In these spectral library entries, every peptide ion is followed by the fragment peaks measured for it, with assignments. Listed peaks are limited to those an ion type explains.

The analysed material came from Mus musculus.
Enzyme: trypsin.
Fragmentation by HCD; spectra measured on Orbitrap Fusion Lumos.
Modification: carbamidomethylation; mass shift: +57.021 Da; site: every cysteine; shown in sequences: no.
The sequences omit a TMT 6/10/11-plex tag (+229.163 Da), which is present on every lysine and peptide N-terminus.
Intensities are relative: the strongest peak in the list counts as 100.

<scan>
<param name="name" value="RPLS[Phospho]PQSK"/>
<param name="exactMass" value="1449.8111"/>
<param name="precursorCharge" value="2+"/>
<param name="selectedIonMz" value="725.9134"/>
<peakList>
<ion mz="967.577" relInt="15" ann="y7-H3PO4+"/>
<ion mz="757.440" relInt="7" ann="y5-H3PO4+"/>
<ion mz="688.419" relInt="21" ann="y4+"/>
<ion mz="676.924" relInt="100" ann="parent-H3PO4++"/>
<ion mz="665.430" relInt="18" ann="b4-H3PO4+"/>
<ion mz="568.413" relInt="3" ann="a3+"/>
<ion mz="463.308" relInt="7" ann="y2+"/>
<ion mz="386.271" relInt="17" ann="b1+"/>
<ion mz="376.276" relInt="6" ann="y1+"/>
<ion mz="230.170" relInt="20" ann="tag ion"/>
</peakList>
</scan>
Est. probability: 0.99